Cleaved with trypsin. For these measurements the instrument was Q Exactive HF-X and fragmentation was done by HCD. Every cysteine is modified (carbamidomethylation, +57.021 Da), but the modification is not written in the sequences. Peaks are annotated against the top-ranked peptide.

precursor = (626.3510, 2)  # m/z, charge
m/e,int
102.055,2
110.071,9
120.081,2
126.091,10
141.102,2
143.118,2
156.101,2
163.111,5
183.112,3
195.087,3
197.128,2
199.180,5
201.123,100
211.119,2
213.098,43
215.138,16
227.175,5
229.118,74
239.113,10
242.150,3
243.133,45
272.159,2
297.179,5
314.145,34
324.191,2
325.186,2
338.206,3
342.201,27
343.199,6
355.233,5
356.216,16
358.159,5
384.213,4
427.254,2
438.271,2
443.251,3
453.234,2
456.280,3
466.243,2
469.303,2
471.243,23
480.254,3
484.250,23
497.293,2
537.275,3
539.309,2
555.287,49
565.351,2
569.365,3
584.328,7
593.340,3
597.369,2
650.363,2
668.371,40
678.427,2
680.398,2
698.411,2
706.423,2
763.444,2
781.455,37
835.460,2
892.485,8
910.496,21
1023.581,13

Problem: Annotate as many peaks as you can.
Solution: y2 +HG (213.098), y3 +T (314.145), y4 +K[Acetyl] (484.250), y5 +A (555.287), y6 +L (668.371), y7 +L (781.455), y8 +E (910.496), y9 +L (1023.581), b2 +DI (229.118), b3 +L (342.201), b4 +E (471.243), b5 +L (584.328), y2-H2O (195.087), y4-H2O (466.243), y5-H2O (537.275), y6-H2O (650.363), y7-H2O (763.444), y8-H2O (892.485), b3-H2O (324.191), b4-H2O (453.234), a2 (201.123), a4 (443.251), int IL-CO (199.180), int TH-CO (211.119), int LE-CO (215.138), int IL (227.175), int TH (239.113), int AK[Acetyl] (242.150), int LE (243.133), int K[Acetyl]T (272.159), int AK[Acetyl]T-H2O (325.186), int ILE-H2O (338.206), int AK[Acetyl]T (343.199), int LAK[Acetyl] (355.233), int ILE (356.216), int ELLA (427.254), int LAK[Acetyl]T (456.280), int ILEL (469.303), int AK[Acetyl]TH (480.254), immonium E (102.055), immonium H (110.071), immonium K(ac)-NH3 (126.091), immonium K(ac) (143.118)

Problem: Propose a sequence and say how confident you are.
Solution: DILELLAK[Acetyl]THG (99%)

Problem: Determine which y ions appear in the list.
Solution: y2, y3, y4, y5, y6, y7, y8 and y9.

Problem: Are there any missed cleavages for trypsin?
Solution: Zero missed sites.